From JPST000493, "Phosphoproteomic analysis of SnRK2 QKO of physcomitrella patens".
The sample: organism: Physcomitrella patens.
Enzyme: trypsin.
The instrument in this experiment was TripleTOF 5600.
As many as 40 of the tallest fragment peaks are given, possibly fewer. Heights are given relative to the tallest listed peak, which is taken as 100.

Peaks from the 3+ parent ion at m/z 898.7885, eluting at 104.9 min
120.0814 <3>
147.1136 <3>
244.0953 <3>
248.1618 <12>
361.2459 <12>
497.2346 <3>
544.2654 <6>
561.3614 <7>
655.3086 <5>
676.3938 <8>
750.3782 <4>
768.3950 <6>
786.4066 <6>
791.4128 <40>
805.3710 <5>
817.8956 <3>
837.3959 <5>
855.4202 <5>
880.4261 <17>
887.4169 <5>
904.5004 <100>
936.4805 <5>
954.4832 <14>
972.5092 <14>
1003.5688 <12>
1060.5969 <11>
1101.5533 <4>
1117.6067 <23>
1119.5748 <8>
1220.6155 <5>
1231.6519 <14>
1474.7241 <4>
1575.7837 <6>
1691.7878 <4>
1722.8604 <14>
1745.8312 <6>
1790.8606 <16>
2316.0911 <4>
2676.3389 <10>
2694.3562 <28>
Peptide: GLAN[+0.9840]GTGTLSVFTNENGGVIDDTVITK
Conf.: 90%
Other contenders: n/a
Chemical formula: C115H188N30O44; Calculated mass: 2693.3396 Da; Matched intensity: 86%; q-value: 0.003; Measured neutral mass: 2693.344 Da
Interpreted peaks: 904.5004 y8, 791.4128 y7, 2694.3562 prec, 1117.6067 y11, 1790.8606 b19, 954.4832 b11-18, 1231.6519 y12, 972.5092 b11, 1722.8604 y16, 248.1618 y2, 1003.5688 y9, 361.2459 y3, 1060.5969 y10, 676.3938 y6, 1119.5748 b12, 561.3614 y5, 1575.7837 y15, 768.3950 b9-18, 786.4066 b9, 1220.6155 b13, 855.4202 b10-18, 655.3086 b8-18, 1691.7878 b18, 1474.7241 y14, 2316.0911 b24-18, 1101.5533 b12-18, 120.0814 Imm-F, 244.0953 NE internal, 147.1136 y1, 497.2346 b6-18